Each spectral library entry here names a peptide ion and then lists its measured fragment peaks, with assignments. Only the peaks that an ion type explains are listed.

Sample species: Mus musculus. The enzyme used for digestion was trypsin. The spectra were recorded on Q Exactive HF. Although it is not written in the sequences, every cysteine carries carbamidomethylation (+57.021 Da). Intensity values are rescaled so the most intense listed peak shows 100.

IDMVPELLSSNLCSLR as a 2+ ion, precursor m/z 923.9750
-----
1. 104.053 26 = immonium M
2. 175.119 5 = y1
3. 227.102 14 = internal PE
4. 229.118 19 = b2
5. 340.187 13 = internal PEL
6. 360.158 38 = b3
7. 453.270 4 = internal PELL
8. 694.863 18 = y12(2+)
9. 849.423 4 = y7
10. 936.454 31 = y8
11. 1049.539 18 = y9
12. 1162.616 6 = y10
13. 1388.722 100 = y12
-----
Reliability: 99%

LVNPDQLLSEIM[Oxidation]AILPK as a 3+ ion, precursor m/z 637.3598
-----
1. 101.071 11 = immonium Q
2. 102.055 26 = immonium E
3. 129.102 49 = y1-H2O
4. 130.086 10 = y1-NH3
5. 147.113 31 = y1
6. 185.165 70 = a2
7. 213.160 45 = b2
8. 226.154 19 = y2-H2O
9. 244.166 100 = y2
10. 341.144 28 = internal PDQ
11. 357.250 40 = y3
12. 445.246 20 = internal IM[Oxidation]AI
13. 454.229 26 = internal PDQL
14. 455.188 11 = internal NPDQ
15. 667.339 33 = b6
16. 688.407 39 = y6
17. 780.420 30 = b7
18. 801.486 11 = y7
19. 953.562 11 = y9-CH4SO
20. 1017.565 38 = y9
-----
Reliability: 99%

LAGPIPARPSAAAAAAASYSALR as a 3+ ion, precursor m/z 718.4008
-----
1. 136.076 15 = immonium Y
2. 143.082 16 = internal AA
3. 155.081 24 = internal GP
4. 157.134 20 = a2
5. 175.119 21 = y1
6. 183.149 28 = internal PI-CO
7. 185.128 18 = b2
8. 211.144 13 = internal PI
9. 268.166 13 = internal GPI
10. 339.202 13 = b4
11. 446.273 19 = y4
12. 551.821 16 = b12(2+)
13. 587.341 32 = b13(2+)
14. 609.333 23 = y5
15. 622.859 28 = b14(2+)
16. 658.376 13 = b15(2+)
17. 696.367 61 = y6
18. 767.404 74 = y7
19. 838.440 64 = y8
20. 851.455 100 = y18(2+)
21. 909.478 48 = y9
22. 980.519 20 = y10
23. 985.036 42 = y21(2+)
-----
Reliability: 99%

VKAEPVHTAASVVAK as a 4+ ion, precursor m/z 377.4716
-----
1. 102.055 5 = immonium E
2. 110.072 17 = immonium H
3. 129.102 100 = y1-H2O
4. 130.086 24 = y1-NH3
5. 147.113 45 = y1
6. 159.113 11 = y3(2+)
7. 200.139 6 = y2-H2O
8. 201.123 8 = y2-NH3
9. 218.150 37 = y2
10. 228.171 7 = b2
11. 317.218 35 = y3
12. 381.218 8 = b7(2+)
13. 431.743 6 = b8(2+)
14. 467.261 12 = b9(2+)
15. 502.780 10 = b10(2+)
16. 537.289 8 = b11-H2O(2+)
17. 546.296 6 = b11(2+)
-----
Reliability: 99%